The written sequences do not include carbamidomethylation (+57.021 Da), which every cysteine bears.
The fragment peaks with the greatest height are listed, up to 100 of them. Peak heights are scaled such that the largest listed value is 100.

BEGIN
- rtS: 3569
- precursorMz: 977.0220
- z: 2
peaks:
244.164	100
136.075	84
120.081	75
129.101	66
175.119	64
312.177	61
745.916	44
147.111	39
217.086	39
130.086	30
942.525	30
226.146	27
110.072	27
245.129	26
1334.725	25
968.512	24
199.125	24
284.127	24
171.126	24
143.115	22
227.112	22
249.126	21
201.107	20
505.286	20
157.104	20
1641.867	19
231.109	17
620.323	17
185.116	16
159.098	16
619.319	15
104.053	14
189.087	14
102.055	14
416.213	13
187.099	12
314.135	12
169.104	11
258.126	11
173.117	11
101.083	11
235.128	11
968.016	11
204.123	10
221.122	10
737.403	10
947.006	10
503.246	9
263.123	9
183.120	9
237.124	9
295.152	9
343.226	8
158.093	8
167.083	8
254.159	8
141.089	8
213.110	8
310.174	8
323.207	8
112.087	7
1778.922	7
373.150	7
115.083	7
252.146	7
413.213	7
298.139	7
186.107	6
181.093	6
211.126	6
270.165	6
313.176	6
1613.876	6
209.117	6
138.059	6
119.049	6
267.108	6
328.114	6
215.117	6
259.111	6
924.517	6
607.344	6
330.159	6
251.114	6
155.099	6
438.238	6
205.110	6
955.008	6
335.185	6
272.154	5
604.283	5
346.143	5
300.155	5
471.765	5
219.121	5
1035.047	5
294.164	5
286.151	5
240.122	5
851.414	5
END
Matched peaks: imm(E) at 102.055, imm(H) at 110.072, imm(R-NH3) at 112.087, imm(F) at 120.081, imm(Y) at 136.075, y1-NH3 at 158.093, y1 at 175.119, b2 at 249.126, y2-NH3 at 295.152, y2 at 312.177, y4 at 604.283, b5 at 619.319, y11-NH3 2+ at 737.403, y11 2+ at 745.916, precursor-H2O 2+ at 968.016, precursor-NH3 2+ at 968.512, y10 at 1334.725, a13 at 1613.876, b13 at 1641.867, b14 at 1778.922
Candidate sequences:
#1 FTVDRPFLFLIYEHR, fairly high
Calculated monoisotopic mass: 1952.0309 Da; Bond coverage: 6 of 14; Protein: Heparin cofactor 2 (SERPIND1, P05546); Location: 469-483

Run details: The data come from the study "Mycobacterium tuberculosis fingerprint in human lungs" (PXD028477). Species in the dataset: Homo sapiens and Mycobacterium tuberculosis H37Rv. The peptides result from digestion with trypsin. These spectra were measured on Q Exactive HF-X.